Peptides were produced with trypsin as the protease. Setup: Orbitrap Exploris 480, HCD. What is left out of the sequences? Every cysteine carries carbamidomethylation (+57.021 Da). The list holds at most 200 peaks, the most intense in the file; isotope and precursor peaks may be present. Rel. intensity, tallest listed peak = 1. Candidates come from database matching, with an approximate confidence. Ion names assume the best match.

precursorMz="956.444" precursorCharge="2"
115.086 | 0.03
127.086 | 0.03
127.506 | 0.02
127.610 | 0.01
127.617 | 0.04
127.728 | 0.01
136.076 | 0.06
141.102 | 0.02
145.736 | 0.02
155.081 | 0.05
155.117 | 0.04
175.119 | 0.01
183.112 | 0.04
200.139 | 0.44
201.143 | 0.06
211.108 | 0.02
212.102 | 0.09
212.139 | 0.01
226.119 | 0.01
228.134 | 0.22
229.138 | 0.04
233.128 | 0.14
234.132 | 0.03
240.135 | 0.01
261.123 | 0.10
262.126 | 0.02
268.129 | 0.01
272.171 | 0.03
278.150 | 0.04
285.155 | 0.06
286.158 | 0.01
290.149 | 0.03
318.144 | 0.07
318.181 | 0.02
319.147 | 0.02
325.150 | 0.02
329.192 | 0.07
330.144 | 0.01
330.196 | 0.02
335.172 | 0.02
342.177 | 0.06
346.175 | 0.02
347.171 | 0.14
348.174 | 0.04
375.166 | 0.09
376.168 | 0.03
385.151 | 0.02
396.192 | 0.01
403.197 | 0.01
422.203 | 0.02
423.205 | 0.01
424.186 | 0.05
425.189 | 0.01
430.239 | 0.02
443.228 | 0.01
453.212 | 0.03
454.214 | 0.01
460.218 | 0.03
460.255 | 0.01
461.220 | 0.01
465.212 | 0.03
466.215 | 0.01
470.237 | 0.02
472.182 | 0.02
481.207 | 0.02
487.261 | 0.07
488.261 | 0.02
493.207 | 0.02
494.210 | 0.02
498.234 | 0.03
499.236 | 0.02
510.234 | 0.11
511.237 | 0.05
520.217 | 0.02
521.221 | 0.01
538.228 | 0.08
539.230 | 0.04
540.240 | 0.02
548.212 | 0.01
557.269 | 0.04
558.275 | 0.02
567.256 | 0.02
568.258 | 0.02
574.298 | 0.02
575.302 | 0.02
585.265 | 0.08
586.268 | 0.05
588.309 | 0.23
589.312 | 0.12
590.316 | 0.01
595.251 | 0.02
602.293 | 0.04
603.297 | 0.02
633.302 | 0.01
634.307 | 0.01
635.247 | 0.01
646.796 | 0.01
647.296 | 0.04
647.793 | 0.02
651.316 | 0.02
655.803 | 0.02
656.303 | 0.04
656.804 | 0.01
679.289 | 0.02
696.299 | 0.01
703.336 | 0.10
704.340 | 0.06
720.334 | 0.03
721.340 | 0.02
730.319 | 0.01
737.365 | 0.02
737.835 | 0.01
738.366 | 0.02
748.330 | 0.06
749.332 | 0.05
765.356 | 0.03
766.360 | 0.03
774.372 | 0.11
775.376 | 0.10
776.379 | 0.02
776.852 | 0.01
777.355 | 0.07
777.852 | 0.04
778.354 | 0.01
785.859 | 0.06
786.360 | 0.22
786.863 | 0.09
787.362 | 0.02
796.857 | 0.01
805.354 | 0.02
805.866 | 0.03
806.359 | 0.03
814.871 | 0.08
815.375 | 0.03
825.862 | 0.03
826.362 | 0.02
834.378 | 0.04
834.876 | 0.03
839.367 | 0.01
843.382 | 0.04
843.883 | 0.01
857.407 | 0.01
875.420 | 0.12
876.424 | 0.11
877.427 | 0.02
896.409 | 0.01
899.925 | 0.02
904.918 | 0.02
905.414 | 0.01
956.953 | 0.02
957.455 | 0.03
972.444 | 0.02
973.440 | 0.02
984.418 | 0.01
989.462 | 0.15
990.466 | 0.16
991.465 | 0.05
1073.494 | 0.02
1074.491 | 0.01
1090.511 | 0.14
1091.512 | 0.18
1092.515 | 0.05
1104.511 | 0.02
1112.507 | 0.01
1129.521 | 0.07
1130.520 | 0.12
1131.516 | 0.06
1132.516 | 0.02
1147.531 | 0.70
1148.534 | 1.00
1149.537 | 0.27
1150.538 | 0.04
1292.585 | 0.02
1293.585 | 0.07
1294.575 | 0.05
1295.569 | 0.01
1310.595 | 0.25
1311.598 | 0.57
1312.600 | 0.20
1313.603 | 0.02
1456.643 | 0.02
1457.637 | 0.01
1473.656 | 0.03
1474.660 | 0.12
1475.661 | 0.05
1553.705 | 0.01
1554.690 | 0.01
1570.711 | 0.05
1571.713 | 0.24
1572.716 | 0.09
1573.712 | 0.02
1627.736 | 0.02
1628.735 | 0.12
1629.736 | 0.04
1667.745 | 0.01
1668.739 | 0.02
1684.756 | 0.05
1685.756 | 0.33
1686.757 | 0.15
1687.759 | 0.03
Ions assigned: 175.12: y1 +R, 272.17: y2 +P, 329.19: y3 +G, 430.24: y4 +T, 487.26: y5 +G, 588.31: y6 +T, 703.34: y7 +D, 774.37: y8 +A, 875.42: y9 +T, 989.46: y10 +N, 1090.51: y11 +T, 1147.53: y12 +G, 1310.60: y13 +Y, 655.80: y13++, 1473.66: y14 +Y, 1570.71: y15 +P, 785.86: y15++, 1627.74: y16 +G, 1684.76: y17 +G, 228.13: b2 +NI, 285.16: b3 +G, 342.18: b4 +G, 602.29: b6 +PY, 765.36: b7 +Y, 470.24: y5-NH3, 857.41: y9-H2O, 972.44: y10-NH3, 1073.49: y11-NH3, 1129.52: y12-H2O, 1292.59: y13-H2O, 646.80: y13-H2O++, 1456.64: y14-NH3, 776.85: y15-H2O++, 211.11: b2-NH3, 268.13: b3-NH3, 325.15: b4-NH3, 422.20: b5-NH3, 585.27: b6-NH3, 748.33: b7-NH3, 805.35: b8-NH3, 200.14: a2, 574.30: a6, 737.37: a7, 127.09: internal-GP-CO, 155.08: internal-GP, 212.10: internal-GGP, 233.13: internal-PY-CO, 261.12: internal-PY, 318.14: internal-GPY, 375.17: internal-GGPY, 424.19: internal-PYY, 481.21: internal-GPYY, 696.30: internal-PYYGTN, 136.08: Imm-Y, 201.14: a2 iso1, 229.14: b2 iso1, 234.13: internal-PY-CO iso1, 262.13: internal-PY iso1, 286.16: b3 iso1, 319.15: internal-GPY iso1, 330.20: y3 iso1, 376.17: internal-GGPY iso1, 423.21: b5-NH3 iso1, 425.19: internal-PYY iso1, 488.26: y5 iso1, 575.30: a6 iso1, 586.27: b6-NH3 iso1, 589.31: y6 iso1, 590.32: y6 iso2, 603.30: b6 iso1, 704.34: y7 iso1, 749.33: b7-NH3 iso1, 766.36: b7 iso1, 775.38: y8 iso1, 776.38: y8 iso2, 876.42: y9 iso1, 877.43: y9 iso2, 973.44: y10-NH3 iso1, 990.47: y10 iso1, 991.47: y10 iso2, 1074.49: y11-NH3 iso1, 1091.51: y11 iso1, 1092.52: y11 iso2, 1457.64: y14-NH3 iso1
Candidate sequences:
- NIGGPYYGTNTADTGTGPR [almost certain]
Molecular formula: C81H122N24O30; Matched intensity: 47%; Bond coverage: 17 of 18; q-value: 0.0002; Observed mass: 1910.873 Da; Cleavage: one end was not made by the enzyme; Residues whose order the peaks leave open: N1-I2